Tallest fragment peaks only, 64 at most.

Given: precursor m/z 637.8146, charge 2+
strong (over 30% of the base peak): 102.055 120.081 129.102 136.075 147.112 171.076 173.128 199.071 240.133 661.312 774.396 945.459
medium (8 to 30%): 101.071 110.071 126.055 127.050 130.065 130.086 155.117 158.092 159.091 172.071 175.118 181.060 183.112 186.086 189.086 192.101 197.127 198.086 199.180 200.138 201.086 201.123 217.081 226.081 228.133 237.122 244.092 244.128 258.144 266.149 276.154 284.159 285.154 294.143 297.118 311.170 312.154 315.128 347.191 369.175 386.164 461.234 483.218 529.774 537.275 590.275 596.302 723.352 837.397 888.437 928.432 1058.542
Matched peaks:
147.112,y1
276.154,y2
347.191,y3
461.234,y4
590.275,y5
661.312,y6
774.396,y7
888.437,y8
945.459,y9
1058.542,y10
529.774,y10 2+
217.081,b2
928.432,b9
129.102,y1-H2O
130.086,y1-NH3
258.144,y2-H2O
199.071,b2-H2O
312.154,b3-H2O
369.175,b4-H2O
483.218,b5-H2O
596.302,b6-H2O
102.055,a1
189.086,a2
158.092,int(NA-CO)
172.071,int(GN)
173.128,int(SI-CO)
183.112,int(SI-H2O)
186.086,int(NA)
200.138,int(NI-CO)
201.086,int(AE)
201.123,int(SI)
226.081,int(EN-H2O)
228.133,int(NI)
244.092,int(EN)
285.154,int(IGN)
297.118,int(AEN-H2O)
315.128,int(AEN)
386.164,int(AENA)
Plausible peptides:
  ESIGNIAENAEK (99%)
PTMs: none; Calculated monoisotopic mass: 1273.6150 Da; Bond coverage: 10 of 11; Protein: Probable U2 small nuclear ribonucleoprotein A' (bma-mog-2, A0A0K0IZD7); Location: 233-244; Order not shown by the fragments: E1-S2

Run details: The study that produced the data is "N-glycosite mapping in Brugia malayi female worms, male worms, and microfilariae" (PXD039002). The sample was taken from Brugia malayi. Recorded for this sample: material: microfilariae; time: microfilariae; treatment: PNGase F deglycosylation in 18O water; extract: total tryptic peptides (no enrichment). The protease used was trypsin. MS2 spectra: HCD, acquired on Q Exactive.